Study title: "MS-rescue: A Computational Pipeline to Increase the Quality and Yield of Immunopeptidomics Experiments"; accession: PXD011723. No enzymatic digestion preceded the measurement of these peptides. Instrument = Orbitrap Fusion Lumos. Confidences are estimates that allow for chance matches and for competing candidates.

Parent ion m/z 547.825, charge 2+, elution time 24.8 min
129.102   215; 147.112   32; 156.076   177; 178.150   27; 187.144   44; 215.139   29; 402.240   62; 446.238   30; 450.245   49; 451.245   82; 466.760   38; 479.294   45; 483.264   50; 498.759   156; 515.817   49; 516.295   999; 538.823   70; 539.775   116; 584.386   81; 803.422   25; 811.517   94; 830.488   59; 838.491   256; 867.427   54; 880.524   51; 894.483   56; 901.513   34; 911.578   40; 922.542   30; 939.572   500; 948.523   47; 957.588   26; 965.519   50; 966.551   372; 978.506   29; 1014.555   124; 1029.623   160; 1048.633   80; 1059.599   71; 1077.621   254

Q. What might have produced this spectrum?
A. KQATRILQH
Reliability: 0.98

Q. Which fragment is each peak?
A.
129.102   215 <unassigned>; 147.112   32 <unassigned>; 156.076   177 <y1>; 178.150   27 <unassigned>; 187.144   44 <unassigned>; 215.139   29 <unassigned>; 402.240   62 <unassigned>; 446.238   30 <unassigned>; 450.245   49 <unassigned>; 451.245   82 <unassigned>; 466.760   38 <unassigned>; 479.294   45 <unassigned>; 483.264   50 <unassigned>; 498.759   156 <unassigned>; 515.817   49 <unassigned>; 516.295   999 <unassigned>; 538.823   70 <parent-H2O^2>; 539.775   116 <unassigned>; 584.386   81 <unassigned>; 803.422   25 <unassigned>; 811.517   94 <b7>; 830.488   59 <unassigned>; 838.491   256 <y7>; 867.427   54 <unassigned>; 880.524   51 <unassigned>; 894.483   56 <unassigned>; 901.513   34 <unassigned>; 911.578   40 <a8>; 922.542   30 <b8-NH3>; 939.572   500 <b8>; 948.523   47 <unassigned>; 957.588   26 <unassigned>; 965.519   50 <unassigned>; 966.551   372 <y8>; 978.506   29 <unassigned>; 1014.555   124 <unassigned>; 1029.623   160 <unassigned>; 1048.633   80 <unassigned>; 1059.599   71 <unassigned>; 1077.621   254 <unassigned>

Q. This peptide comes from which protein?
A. Uncharacterized protein C5orf34 (C5orf34, Q96MH7), residues 411 to 419.

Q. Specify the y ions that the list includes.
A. y1, y7 and y8.

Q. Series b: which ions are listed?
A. b7 and b8.

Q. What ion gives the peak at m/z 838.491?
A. m/z: 838.491 | Ion: y7 | Description: the last 7 residues (ATRILQH), charge 1+